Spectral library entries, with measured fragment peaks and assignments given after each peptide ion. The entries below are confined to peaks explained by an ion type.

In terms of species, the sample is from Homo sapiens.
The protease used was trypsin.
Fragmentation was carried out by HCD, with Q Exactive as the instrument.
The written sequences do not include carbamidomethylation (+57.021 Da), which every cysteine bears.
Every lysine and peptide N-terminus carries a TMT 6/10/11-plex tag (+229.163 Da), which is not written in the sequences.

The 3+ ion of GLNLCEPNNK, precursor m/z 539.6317
133.043 12 C(cam) immonium
212.103 8 internal PN
230.170 100 whole tag
287.192 11 b1
351.211 8 y4^2
372.282 9 a2
376.276 50 y1
400.275 24 b2
486.323 8 a3
490.319 25 y2
514.319 78 b3
599.408 17 a4
604.362 22 y3
627.403 24 b4
684.392 6 y4-17
701.414 38 y4
759.437 10 a5
787.435 13 b5
888.483 7 a6
916.476 6 b6
How sure: 0.99